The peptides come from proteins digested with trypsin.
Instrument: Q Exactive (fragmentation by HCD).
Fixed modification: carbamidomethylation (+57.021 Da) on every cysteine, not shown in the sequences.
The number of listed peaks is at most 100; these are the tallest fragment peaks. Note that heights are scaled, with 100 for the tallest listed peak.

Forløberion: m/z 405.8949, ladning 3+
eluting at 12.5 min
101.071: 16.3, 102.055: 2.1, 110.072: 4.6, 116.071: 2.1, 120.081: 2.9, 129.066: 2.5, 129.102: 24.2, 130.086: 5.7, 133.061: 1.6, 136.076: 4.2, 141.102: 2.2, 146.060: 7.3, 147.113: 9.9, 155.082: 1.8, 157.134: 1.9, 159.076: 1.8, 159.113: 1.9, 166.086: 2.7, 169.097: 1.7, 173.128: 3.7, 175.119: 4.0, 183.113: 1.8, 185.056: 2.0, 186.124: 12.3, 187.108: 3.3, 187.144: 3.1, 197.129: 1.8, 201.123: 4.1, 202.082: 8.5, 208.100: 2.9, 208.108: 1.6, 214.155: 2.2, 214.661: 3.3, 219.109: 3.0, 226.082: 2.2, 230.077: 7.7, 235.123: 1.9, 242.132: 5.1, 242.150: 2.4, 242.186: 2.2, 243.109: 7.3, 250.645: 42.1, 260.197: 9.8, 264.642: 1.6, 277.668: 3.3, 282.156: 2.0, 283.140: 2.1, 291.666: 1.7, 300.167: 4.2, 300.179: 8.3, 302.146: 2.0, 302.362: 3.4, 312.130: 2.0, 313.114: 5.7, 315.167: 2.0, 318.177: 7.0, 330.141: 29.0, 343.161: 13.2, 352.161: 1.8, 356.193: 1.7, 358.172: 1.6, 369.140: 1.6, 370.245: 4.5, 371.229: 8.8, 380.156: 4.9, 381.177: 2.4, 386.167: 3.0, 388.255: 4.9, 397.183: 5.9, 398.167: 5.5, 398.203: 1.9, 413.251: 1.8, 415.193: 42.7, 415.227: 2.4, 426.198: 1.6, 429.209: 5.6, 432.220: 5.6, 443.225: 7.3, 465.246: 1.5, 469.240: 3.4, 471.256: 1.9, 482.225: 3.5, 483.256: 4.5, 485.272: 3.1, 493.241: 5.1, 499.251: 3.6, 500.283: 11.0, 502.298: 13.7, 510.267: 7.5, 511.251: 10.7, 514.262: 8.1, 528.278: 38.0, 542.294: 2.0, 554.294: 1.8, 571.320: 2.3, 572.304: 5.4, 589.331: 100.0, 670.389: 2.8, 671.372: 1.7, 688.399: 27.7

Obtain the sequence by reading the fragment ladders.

At charge 3+, a precursor m/z of 405.8949 gives a neutral mass of 1214.663 Da.

y ions, from the C-terminus, starting at water plus a proton (19.018):
y1 147.113: +128.095 = K
y2 260.197: +113.084 = L/I
y3 388.255: +128.058 = Q
y4 502.298: +114.043 = N
y5 589.331: +87.033 = S
y6 688.399: +99.068 = V
Subtract the last y ion from the whole peptide (MH+): 527.27 = a gap that this step does not resolve

b series, read from the N-terminus, beginning at a proton (1.007):
b2 186.124: +185.117 = tentatively G + K, order unknown
b3 300.167: +114.043 = N
b4 415.193: +115.026 = D
b5 528.278: +113.085 = L/I

Combined: [185.117]NDLVSNQLK. These steps give only the mass of each gap. L = Leu or Ile.

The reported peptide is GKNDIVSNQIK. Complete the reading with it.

185.117 = GK (calculated 185.116)
Calculated mass 1214.662 Da; observed 1214.663 Da.

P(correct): 0.99
Peaks accounted for:
589.331  y5
415.193  b4
528.278  b5
330.141  internal SNQ
688.399  y6
129.102  y1-H2O
101.071  Q immonium
502.298  y4
343.161  internal NDI
186.124  b2
500.283  a5
511.251  b5-NH3
147.113  y1
260.197  y2
371.229  y3-NH3
202.082  internal SN
230.077  internal ND
510.267  b5-H2O
443.225  internal SNQI
243.109  internal NQ
397.183  b4-H2O
130.086  y1-NH3
429.209  internal VSNQ
398.167  b4-NH3
572.304  y5-NH3
388.255  y3
370.245  y3-H2O
300.167  b3
187.108  internal VS
485.272  y4-NH3
208.100  b4^2
670.389  y6-H2O
242.150  internal QI
571.320  y5-H2O
242.186  y2-H2O
214.155  internal QI-CO
283.140  b3-NH3
312.130  internal SNQ-H2O
282.156  b3-H2O
471.256  internal KNDI
159.113  internal VS-CO
169.097  b2-NH3
671.372  y6-NH3
356.193  internal NQI
264.642  b5^2
358.172  internal KND